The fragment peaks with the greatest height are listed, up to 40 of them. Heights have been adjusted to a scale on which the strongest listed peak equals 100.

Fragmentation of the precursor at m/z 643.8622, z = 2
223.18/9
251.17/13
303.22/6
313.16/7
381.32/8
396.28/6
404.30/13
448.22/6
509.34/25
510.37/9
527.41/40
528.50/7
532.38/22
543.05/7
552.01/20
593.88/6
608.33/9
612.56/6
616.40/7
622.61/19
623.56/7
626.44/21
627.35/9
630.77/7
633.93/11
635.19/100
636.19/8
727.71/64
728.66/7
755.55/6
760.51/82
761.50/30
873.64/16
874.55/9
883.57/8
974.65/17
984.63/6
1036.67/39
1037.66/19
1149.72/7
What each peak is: {"y2": 303.22, "y3": 404.30, "y4": 532.38, "y6": 760.51, "y7": 873.64, "y8": 974.65, "y9 2+": 552.01, "y10 2+": 608.33, "b3": 313.16, "b5": 527.41, "b7": 755.55, "b8": 883.57, "b9": 984.63, "y9-H2O 2+": 543.05, "b4-H2O": 396.28, "b5-H2O": 509.34, "b6-H2O": 622.61, "a6": 612.56, "p-H2O 2+": 635.19, "b5 M+1": 528.50, "y6 M+1": 761.50, "y7 M+1": 874.55}
Best match: ALQTLIDQTQR
Conf.: confident
Mods: none
Elemental formula: C54H95N17O19
Error: +8.4 ppm
Intensity explained: 64%
Backbone bonds with an ion: 8 of 10
Species: Acidithiobacillus caldus
Neutral mass: 1285.710 Da
Residues whose order the peaks leave open: I6-D7, Q10-R11

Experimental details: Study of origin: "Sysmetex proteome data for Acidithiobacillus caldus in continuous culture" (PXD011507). Biological source: Acidithiobacillus caldus. The protein sample was treated with trypsin for digestion. Instrument and fragmentation method: LTQ Orbitrap Elite, CID. MS2 resolution: low (0.5 m/z tolerance).